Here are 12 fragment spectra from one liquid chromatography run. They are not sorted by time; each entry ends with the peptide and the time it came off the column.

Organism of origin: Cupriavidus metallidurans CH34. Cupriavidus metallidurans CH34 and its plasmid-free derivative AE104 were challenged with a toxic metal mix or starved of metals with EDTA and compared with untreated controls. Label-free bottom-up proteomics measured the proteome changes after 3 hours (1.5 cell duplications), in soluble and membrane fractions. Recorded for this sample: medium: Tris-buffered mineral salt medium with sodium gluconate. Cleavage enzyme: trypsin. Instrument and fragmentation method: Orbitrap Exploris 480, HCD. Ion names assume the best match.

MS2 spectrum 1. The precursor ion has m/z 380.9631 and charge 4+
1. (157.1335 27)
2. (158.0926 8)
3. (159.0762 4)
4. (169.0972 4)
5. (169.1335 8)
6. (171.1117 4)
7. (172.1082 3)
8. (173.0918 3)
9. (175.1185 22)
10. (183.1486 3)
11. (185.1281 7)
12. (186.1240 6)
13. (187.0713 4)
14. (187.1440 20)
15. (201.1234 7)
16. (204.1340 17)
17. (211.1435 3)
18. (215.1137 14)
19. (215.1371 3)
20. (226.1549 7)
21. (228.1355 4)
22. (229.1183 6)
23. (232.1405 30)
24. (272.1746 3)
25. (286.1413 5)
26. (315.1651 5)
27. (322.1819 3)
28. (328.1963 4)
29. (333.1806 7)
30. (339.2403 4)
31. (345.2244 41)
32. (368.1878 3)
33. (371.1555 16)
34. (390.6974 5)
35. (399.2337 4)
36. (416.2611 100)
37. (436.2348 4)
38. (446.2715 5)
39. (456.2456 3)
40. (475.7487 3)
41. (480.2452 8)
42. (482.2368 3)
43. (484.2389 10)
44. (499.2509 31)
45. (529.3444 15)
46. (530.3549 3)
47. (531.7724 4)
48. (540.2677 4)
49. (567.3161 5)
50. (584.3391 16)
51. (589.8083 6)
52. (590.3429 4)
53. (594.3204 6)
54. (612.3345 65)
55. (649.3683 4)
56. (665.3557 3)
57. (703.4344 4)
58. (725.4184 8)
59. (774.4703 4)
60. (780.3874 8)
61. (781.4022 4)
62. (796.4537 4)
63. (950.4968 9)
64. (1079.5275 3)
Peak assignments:
* 204.13 = y2
* 333.18 = y3
* 480.25 = y4
* 665.36 = y5
* 780.39 = y6
* 390.70 = y6++
* 950.50 = y8
* 475.75 = y8++
* 1079.53 = y9
* 540.27 = y9++
* 589.81 = y10++
* 436.23 = y11+++
* 215.14 = b2
* 186.12 = y2-H2O
* 315.17 = y3-H2O
* 187.14 = a2
Peptide: TLKVEGIDK[Carbamidomethyl]FEGK [0.90]
Recorded at 51.9 min

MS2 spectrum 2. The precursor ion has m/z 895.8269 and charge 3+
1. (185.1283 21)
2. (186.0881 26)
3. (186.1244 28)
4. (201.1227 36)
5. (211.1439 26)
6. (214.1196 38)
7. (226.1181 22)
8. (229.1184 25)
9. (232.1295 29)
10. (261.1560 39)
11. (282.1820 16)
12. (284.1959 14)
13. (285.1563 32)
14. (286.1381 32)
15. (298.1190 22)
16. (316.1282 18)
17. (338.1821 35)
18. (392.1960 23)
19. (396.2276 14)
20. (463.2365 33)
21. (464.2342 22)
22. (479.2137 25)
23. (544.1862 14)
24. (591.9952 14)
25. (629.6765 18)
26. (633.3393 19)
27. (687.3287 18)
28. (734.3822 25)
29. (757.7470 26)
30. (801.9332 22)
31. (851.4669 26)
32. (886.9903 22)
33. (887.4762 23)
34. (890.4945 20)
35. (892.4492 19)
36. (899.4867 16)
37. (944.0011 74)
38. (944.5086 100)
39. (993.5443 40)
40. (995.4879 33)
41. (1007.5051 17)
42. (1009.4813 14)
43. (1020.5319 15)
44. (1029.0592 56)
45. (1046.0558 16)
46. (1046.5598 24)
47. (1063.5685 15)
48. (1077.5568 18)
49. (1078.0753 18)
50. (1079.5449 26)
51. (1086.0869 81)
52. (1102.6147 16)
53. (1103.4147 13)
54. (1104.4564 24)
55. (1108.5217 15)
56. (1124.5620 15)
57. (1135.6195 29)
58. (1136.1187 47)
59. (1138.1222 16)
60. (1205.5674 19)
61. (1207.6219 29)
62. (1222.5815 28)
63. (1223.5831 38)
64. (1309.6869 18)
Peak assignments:
* 232.13 = y2
* 201.12 = b2
* 479.21 = b4
* 1079.54 = b9
* 1207.62 = b10
* 801.93 = b14++
* 851.47 = b15++
* 886.99 = b16++
* 944.00 = b17++
* 993.54 = b18++
* 1029.06 = b19++
* 1086.09 = b20++
* 1135.62 = b21++
* 214.12 = y2-H2O
* 285.16 = y3-H2O
* 286.14 = y3-NH3
* 1020.53 = b19-NH3++
* 1077.56 = b20-NH3++
* 282.18 = internal-PIA
* 284.20 = internal-VIA
* 396.23 = internal-PIAN
* 944.51 = b17++ isotope
* 1136.12 = b21++ isotope
Peptide: LSYDPIKDFKPIANVANVANVIAVN [0.99]
Recorded at 144.1 min

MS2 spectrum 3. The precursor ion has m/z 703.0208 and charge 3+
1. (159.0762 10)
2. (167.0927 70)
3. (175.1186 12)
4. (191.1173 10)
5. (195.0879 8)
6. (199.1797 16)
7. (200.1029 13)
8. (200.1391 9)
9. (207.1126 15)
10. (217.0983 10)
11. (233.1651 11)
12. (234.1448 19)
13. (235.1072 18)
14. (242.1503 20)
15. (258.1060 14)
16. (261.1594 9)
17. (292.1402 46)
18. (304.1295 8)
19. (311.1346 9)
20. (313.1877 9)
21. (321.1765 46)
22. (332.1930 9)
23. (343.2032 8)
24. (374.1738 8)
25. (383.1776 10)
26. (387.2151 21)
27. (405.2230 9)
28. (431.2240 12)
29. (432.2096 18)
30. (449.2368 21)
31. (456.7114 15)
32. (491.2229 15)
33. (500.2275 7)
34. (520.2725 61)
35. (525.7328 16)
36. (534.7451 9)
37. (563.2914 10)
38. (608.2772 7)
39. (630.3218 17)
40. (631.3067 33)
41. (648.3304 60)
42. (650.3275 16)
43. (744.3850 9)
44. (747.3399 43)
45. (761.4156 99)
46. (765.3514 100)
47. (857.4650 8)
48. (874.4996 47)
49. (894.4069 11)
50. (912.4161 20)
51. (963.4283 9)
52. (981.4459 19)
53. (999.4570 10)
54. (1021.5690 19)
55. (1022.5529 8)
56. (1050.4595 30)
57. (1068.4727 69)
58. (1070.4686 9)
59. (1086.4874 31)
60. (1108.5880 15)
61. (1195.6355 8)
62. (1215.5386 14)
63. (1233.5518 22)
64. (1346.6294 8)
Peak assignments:
* 234.14 = y2
* 321.18 = y3
* 449.24 = y4
* 520.27 = y5
* 648.33 = y6
* 761.42 = y7
* 874.50 = y8
* 1021.57 = y9
* 1108.59 = y10
* 1195.64 = y11
* 292.14 = b2
* 405.22 = b3
* 563.29 = b5
* 650.33 = b6
* 765.35 = b7
* 383.18 = b7++
* 912.42 = b8
* 456.71 = b8++
* 999.46 = b9
* 500.23 = b9++
* 1086.49 = b10
* 1233.55 = b11
* 1346.63 = b12
* 431.22 = y4-H2O
* 432.21 = y4-NH3
* 630.32 = y6-H2O
* 631.31 = y6-NH3
* 744.39 = y7-NH3
* 857.47 = y8-NH3
* 387.22 = b3-H2O
* 747.34 = b7-H2O
* 374.17 = b7-H2O++
* 894.41 = b8-H2O
* 981.45 = b9-H2O
* 491.22 = b9-H2O++
* 1068.47 = b10-H2O
* 534.75 = b10-H2O++
* 1215.54 = b11-H2O
* 608.28 = b11-H2O++
* 167.09 = a1
* 159.08 = internal-SA
* 200.10 = internal-QA
* 207.11 = internal-FS-CO
* 217.10 = internal-FS-H2O
* 233.17 = internal-FL-CO
* 235.11 = internal-FS
* 242.15 = internal-LQ
* 261.16 = internal-FL
* 313.19 = internal-LQA
Peptide: H[Carbamidomethyl]PLSASDFSSFLLQAQSSK [0.90]
Recorded at 116.4 min

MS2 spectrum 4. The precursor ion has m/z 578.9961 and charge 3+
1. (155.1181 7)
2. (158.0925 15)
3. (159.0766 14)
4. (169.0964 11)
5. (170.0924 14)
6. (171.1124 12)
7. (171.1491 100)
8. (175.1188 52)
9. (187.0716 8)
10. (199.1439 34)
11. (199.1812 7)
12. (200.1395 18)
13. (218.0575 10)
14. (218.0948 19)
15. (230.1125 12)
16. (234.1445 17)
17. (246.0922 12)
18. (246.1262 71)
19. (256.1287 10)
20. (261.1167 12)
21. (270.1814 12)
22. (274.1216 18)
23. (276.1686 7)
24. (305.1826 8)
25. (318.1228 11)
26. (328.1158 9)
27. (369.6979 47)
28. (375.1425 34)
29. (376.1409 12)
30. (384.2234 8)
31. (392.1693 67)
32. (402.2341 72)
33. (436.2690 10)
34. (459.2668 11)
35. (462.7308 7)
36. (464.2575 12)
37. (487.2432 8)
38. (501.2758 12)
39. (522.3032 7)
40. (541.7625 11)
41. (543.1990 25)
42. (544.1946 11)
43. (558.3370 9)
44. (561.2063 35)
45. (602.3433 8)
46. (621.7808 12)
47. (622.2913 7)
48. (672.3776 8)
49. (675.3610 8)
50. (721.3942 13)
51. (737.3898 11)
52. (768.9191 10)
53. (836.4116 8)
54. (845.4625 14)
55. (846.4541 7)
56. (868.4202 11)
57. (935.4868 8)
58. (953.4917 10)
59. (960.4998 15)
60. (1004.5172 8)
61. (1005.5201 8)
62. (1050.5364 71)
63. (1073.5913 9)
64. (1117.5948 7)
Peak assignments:
* 234.14 = y2
* 305.18 = y3
* 402.23 = y4
* 602.34 = y6
* 845.46 = y9
* 960.50 = y10
* 1073.59 = y11
* 768.92 = y16++
* 199.14 = b2
* 270.18 = b3
* 384.22 = y4-H2O
* 675.36 = y14-NH3++
* 171.15 = a2
* 256.13 = internal-PAS
Peptide: VVAVVGHLN[Deamidated]SGVSIPASK [0.95]
Recorded at 75.3 min

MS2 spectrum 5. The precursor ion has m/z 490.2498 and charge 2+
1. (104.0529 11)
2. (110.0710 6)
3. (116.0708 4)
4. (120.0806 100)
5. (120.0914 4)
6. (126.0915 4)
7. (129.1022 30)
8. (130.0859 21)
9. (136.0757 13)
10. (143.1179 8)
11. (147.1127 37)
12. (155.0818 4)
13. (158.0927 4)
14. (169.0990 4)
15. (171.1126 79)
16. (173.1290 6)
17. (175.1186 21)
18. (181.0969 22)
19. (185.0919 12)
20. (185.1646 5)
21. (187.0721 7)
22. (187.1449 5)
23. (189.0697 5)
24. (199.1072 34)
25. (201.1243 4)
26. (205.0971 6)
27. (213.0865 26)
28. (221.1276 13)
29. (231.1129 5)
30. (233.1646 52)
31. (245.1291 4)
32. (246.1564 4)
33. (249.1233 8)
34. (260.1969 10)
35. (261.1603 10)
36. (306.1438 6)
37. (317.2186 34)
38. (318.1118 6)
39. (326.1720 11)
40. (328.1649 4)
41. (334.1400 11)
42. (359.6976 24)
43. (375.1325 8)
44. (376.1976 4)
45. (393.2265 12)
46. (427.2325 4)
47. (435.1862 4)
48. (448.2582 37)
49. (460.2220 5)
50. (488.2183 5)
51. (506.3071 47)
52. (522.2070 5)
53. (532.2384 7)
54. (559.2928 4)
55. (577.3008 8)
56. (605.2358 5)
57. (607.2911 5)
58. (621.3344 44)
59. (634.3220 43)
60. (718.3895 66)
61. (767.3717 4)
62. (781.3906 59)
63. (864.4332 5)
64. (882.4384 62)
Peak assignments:
* 147.11 = y1
* 260.20 = y2
* 317.22 = y3
* 448.26 = y4
* 577.30 = y5
* 634.32 = y6
* 781.39 = y7
* 882.44 = y8
* 199.11 = b2
* 532.24 = b5
* 129.10 = y1-H2O
* 130.09 = y1-NH3
* 559.29 = y5-H2O
* 864.43 = y8-H2O
* 181.10 = b2-H2O
* 328.16 = b3-H2O
* 171.11 = a2
* 187.07 = internal-GE
* 189.07 = internal-MG
* 205.10 = internal-FG
* 221.13 = internal-TF-CO
* 231.11 = internal-TF-H2O
* 249.12 = internal-TF
* 306.14 = internal-TFG
* 318.11 = internal-GEM
* 334.14 = internal-FGE
* 375.13 = internal-GEMG
* 435.19 = internal-TFGE
* 104.05 = Imm-M
* 120.08 = Imm-F
Peptide: PTFGEMGLK [0.99]
Recorded at 112.6 min

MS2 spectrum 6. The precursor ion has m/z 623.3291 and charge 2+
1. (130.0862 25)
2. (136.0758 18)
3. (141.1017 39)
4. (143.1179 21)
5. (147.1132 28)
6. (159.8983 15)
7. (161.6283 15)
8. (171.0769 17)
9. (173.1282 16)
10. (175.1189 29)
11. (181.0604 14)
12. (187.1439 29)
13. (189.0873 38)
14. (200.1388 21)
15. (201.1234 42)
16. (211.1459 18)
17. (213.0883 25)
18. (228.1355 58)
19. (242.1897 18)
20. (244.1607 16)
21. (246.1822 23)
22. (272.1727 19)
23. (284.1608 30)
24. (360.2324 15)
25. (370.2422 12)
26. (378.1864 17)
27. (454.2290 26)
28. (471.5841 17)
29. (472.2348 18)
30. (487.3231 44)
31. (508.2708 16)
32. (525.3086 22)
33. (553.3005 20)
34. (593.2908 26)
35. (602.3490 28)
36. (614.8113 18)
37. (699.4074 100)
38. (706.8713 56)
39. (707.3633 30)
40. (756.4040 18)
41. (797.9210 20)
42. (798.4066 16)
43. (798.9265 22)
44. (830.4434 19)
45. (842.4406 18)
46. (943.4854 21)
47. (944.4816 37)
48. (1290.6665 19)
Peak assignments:
* 147.11 = y1
* 246.18 = y2
* 487.32 = y4
* 602.35 = y5
* 699.41 = y6
* 830.44 = y7
* 944.48 = y8
* 189.09 = b2
* 130.09 = y1-NH3
* 171.08 = b2-H2O
* 284.16 = b3-H2O
* 614.81 = precursor-NH3++
* 454.23 = internal-PN[Deamidated]LQ
* 553.30 = internal-PN[Deamidated]LQV
Peptide: STLNMPN[Deamidated]LQVK [0.98]
Recorded at 70.8 min

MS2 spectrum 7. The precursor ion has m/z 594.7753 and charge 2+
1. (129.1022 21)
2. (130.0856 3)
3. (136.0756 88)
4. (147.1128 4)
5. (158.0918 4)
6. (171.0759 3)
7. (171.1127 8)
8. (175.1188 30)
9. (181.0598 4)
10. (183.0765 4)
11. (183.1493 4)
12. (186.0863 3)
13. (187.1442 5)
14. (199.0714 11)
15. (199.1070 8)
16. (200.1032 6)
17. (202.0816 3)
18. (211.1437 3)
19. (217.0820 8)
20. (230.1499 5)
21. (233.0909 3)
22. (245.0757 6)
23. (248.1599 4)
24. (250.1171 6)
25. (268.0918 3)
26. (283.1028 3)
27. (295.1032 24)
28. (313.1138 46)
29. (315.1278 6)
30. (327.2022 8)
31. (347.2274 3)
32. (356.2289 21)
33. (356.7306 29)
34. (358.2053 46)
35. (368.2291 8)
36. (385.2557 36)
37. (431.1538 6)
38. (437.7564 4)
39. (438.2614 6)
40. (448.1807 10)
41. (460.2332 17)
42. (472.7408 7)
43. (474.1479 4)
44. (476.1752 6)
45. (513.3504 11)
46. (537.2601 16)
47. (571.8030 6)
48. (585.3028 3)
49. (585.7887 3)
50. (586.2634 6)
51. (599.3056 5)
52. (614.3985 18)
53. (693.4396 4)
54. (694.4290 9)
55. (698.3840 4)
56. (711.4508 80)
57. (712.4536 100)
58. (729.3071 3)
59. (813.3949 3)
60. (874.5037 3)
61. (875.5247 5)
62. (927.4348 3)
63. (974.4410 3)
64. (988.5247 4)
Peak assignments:
* 175.12 = y1
* 460.23 = y4
* 358.21 = y6++
* 472.74 = y8++
* 537.26 = y9++
* 245.08 = b2
* 474.15 = b4
* 729.31 = b6
* 158.09 = y1-NH3
* 599.31 = y5-NH3
* 698.38 = y6-NH3
* 813.39 = y7-NH3
* 927.43 = y8-NH3
* 217.08 = a2
* 586.26 = precursor-NH3++
Peptide: DENDVRPMGR [0.99]
Recorded at 39.4 min

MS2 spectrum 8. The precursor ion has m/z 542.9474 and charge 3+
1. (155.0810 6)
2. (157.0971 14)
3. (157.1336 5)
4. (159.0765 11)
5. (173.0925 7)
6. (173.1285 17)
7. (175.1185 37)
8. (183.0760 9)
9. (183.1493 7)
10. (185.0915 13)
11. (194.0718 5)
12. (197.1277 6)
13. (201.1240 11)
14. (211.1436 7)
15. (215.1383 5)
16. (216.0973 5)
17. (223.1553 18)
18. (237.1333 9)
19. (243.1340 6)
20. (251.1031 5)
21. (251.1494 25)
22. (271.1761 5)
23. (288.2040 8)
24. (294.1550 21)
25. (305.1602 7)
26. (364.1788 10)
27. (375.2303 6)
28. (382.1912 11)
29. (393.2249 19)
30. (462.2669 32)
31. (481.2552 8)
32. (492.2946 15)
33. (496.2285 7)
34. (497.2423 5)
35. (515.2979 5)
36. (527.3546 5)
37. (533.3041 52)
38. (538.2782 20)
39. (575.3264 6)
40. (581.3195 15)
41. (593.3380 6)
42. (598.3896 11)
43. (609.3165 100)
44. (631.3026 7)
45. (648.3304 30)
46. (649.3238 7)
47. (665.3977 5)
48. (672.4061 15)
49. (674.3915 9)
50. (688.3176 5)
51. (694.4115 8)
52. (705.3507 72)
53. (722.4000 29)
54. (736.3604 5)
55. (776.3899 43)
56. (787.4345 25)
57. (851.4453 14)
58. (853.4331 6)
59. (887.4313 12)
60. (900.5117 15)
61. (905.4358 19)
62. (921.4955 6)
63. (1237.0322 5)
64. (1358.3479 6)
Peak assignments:
* 175.12 = y1
* 288.20 = y2
* 375.23 = y3
* 462.27 = y4
* 533.30 = y5
* 648.33 = y6
* 705.35 = y7
* 776.39 = y8
* 905.44 = y9
* 251.15 = b2
* 382.19 = b3
* 481.26 = b4
* 538.28 = b5
* 609.32 = b6
* 305.16 = b6++
* 722.40 = b7
* 851.45 = b8
* 271.18 = y2-NH3
* 515.30 = y5-H2O
* 631.30 = y6-NH3
* 688.32 = y7-NH3
* 887.43 = y9-H2O
* 364.18 = b3-H2O
* 223.16 = a2
* 581.32 = a6
* 157.10 = internal-VG
* 159.08 = internal-AS
* 173.13 = internal-SI-CO
* 201.12 = internal-SI
* 215.14 = internal-IE-CO
* 243.13 = internal-IE
Peptide: HIMVGAIEAGN[Deamidated]ASSIR [0.99]
Recorded at 69.5 min

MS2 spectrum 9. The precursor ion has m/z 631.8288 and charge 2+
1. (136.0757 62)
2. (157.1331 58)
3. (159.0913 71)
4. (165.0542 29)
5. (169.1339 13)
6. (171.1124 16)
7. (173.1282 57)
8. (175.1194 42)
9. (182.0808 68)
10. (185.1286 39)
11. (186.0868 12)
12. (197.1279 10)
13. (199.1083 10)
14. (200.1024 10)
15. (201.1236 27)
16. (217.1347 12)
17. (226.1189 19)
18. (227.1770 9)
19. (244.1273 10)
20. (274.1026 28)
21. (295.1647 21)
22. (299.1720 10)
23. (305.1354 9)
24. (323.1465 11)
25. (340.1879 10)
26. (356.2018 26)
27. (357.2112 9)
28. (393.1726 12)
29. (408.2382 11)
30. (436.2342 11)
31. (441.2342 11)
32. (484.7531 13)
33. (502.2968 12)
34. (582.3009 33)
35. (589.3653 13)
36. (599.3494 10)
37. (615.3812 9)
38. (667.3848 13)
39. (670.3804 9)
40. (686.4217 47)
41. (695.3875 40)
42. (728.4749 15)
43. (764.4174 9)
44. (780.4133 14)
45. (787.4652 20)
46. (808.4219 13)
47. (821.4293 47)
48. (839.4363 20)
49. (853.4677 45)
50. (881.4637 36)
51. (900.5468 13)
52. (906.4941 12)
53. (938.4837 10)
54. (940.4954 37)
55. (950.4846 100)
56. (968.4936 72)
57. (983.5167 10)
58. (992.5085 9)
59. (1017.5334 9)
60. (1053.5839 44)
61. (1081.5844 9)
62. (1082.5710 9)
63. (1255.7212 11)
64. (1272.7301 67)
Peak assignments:
* 182.08 = y1
* 295.16 = y2
* 200.10 = b2
* 356.20 = b3
* 582.30 = b5
* 695.39 = b6
* 881.46 = b7
* 441.23 = b7++
* 968.49 = b8
* 484.75 = b8++
* 1081.58 = b9
* 436.23 = b4-NH3
* 950.48 = b8-H2O
* 667.38 = a6
* 853.47 = a7
* 940.50 = a8
* 1053.58 = a9
* 340.19 = internal-PEL
* 136.08 = Imm-Y
* 159.09 = Imm-W
Peptide: AQRPELWSLY [0.99]
Recorded at 98.2 min

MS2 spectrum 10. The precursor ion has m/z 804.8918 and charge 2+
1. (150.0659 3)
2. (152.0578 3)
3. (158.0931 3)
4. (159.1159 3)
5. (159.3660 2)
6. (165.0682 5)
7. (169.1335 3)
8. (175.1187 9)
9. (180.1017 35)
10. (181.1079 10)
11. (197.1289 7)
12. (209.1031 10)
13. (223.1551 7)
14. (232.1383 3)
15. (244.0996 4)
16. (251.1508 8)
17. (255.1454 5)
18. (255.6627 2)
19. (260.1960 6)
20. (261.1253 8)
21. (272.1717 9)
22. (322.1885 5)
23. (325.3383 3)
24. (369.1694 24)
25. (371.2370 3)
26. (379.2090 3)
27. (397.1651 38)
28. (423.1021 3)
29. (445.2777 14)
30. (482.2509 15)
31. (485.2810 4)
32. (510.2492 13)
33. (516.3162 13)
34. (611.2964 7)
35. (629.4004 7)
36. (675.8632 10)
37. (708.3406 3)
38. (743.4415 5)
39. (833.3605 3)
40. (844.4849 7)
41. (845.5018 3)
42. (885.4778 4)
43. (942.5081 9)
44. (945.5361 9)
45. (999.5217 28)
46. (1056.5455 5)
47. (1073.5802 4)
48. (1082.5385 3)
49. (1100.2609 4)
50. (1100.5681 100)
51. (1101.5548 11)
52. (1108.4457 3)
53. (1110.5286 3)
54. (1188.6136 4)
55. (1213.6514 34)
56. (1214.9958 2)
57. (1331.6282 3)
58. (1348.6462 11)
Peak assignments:
* 260.20 = y2
* 445.28 = y4
* 516.32 = y5
* 629.40 = y6
* 743.44 = y7
* 844.48 = y8
* 945.54 = y9
* 1073.58 = y10
* 1188.61 = y11
* 1348.65 = y12
* 261.13 = b2
* 1331.63 = y12-NH3
* 197.13 = b2-CH4SO
Peptide: LM[Oxidation]C[Carbamidomethyl]DQTTNIAGQLK [0.99]
Recorded at 54.7 min

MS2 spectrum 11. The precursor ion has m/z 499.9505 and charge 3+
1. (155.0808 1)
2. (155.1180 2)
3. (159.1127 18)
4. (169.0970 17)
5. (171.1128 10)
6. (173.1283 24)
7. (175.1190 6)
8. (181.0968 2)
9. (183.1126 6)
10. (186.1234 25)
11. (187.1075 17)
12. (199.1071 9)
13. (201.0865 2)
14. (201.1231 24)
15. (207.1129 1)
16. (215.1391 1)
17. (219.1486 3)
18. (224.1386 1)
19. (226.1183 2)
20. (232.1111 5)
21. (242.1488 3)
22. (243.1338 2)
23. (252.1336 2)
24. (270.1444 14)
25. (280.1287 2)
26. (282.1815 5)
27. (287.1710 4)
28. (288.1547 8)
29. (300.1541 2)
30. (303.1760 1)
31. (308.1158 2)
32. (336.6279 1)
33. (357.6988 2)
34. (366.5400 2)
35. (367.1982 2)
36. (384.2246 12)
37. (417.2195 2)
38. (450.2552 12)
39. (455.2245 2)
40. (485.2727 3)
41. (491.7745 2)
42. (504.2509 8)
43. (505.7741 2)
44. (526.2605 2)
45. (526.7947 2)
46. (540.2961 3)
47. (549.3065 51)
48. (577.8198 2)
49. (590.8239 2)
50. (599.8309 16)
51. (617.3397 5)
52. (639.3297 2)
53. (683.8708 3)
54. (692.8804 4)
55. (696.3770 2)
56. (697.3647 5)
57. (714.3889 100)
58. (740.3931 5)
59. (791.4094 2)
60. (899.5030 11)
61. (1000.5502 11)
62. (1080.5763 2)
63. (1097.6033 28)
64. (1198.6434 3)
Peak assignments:
* 175.12 = y1
* 303.18 = y2
* 417.22 = y3
* 504.25 = y4
* 617.34 = y5
* 714.39 = y6
* 357.70 = y6++
* 899.50 = y7
* 450.26 = y7++
* 1000.55 = y8
* 1097.60 = y9
* 549.31 = y9++
* 1198.64 = y10
* 599.83 = y10++
* 692.88 = y12++
* 201.12 = b2
* 696.38 = y6-H2O
* 697.36 = y6-NH3
* 491.77 = y8-H2O++
* 1080.58 = y9-NH3
* 540.30 = y9-H2O++
* 590.82 = y10-H2O++
* 683.87 = y12-H2O++
* 183.11 = b2-H2O
* 282.18 = b3-H2O
* 173.13 = a2
* 159.11 = internal-SV-CO
* 169.10 = internal-SV-H2O
* 171.11 = internal-TP-CO
* 181.10 = internal-TP-H2O
* 187.11 = internal-SV
* 199.11 = internal-TP
* 270.14 = internal-SVT-H2O
* 287.17 = internal-TK[Carbamidomethyl]
* 288.15 = internal-SVT
* 300.15 = internal-TPT
* 384.22 = internal-PTK[Carbamidomethyl]
* 485.27 = internal-TPTK[Carbamidomethyl]
Peptide: ISVTPTK[Carbamidomethyl]PLSNQR [0.90]
Recorded at 37.2 min

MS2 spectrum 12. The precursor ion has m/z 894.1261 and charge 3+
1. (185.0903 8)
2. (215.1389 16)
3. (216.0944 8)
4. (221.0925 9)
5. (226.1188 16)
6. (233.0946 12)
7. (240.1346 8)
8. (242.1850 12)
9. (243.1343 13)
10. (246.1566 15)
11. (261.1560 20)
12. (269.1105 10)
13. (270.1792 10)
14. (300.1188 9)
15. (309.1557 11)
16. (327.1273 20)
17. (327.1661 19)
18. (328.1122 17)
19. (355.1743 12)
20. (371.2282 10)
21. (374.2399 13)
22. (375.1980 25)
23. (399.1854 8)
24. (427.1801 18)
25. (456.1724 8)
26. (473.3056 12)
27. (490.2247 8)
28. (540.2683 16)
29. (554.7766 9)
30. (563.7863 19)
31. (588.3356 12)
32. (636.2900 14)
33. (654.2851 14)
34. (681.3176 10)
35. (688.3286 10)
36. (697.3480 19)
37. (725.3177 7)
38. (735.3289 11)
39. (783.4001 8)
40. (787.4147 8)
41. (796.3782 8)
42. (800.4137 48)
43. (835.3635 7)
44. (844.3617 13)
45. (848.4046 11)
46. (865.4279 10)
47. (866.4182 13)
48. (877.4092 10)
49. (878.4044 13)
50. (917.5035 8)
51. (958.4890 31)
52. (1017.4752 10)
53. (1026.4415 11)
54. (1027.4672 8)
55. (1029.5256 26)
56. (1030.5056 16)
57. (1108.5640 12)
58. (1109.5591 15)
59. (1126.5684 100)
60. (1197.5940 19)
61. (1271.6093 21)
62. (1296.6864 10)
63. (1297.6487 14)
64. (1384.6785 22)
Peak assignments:
* 261.16 = y2
* 374.24 = y3
* 473.31 = y4
* 588.34 = y5
* 800.41 = y7
* 958.49 = y9
* 1029.53 = y10
* 1126.57 = y11
* 563.79 = y11++
* 1197.59 = y12
* 1296.69 = y13
* 242.19 = b2
* 371.23 = b3
* 697.35 = b6
* 865.43 = b8
* 1271.61 = b11
* 1384.68 = b12
* 783.40 = y7-NH3
* 1108.56 = y11-H2O
* 1109.56 = y11-NH3
* 554.78 = y11-H2O++
* 848.40 = b8-NH3
* 221.09 = internal-YG
* 226.12 = internal-PAG
* 240.13 = internal-APA
* 270.18 = internal-GLV
* 327.13 = internal-PND
* 327.17 = internal-PAGT
* 328.11 = internal-PDD
* 355.17 = internal-PAW
* 427.18 = internal-PDDV
* 456.17 = internal-EPND
* 540.27 = internal-PDDVI
Peptide: LKEPNDPAWYGLVAPAGTPDDVINK [0.99]
Recorded at 109.2 min